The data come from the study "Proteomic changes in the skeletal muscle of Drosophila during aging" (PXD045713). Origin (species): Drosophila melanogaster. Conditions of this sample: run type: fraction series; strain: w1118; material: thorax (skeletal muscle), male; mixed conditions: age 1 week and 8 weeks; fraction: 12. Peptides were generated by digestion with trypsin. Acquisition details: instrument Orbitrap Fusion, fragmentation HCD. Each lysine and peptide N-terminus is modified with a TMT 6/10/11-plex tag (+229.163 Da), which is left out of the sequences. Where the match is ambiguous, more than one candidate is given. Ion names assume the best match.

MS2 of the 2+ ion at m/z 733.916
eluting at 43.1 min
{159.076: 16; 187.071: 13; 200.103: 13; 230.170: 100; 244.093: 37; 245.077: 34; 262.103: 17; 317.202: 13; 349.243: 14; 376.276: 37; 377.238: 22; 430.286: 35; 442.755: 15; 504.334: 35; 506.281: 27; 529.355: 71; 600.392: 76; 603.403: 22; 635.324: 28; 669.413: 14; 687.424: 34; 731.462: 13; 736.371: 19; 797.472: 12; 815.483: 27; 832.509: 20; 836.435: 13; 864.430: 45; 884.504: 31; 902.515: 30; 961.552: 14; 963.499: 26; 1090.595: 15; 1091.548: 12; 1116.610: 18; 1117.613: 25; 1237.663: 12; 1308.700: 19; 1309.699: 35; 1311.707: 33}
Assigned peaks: tag ion = 230.17, a1 = 349.24, y1 = 376.28, b1 = 377.24, y2 = 504.33, b2 = 506.28, y3 = 603.40, b3 = 635.32, y4 = 731.46, b4 = 736.37, y5-NH3 = 815.48, y5 = 832.51, a5 = 836.44, b5 = 864.43, y6 = 961.55, b6 = 963.50, y7 = 1090.60, b7 = 1091.55
Likeliest peptide: FEETQVQK
ID confidence: confident, 99%
PTMs: only the fixed ones; Molecular formula: C60[13C]8H109N13[15N]2O20; Share of listed intensity explained: 45%; Protein: Hyrax (hyx, Q9VHI1); Protein positions: 140-147; Organism: Drosophila melanogaster; Observed mass: 1465.817 Da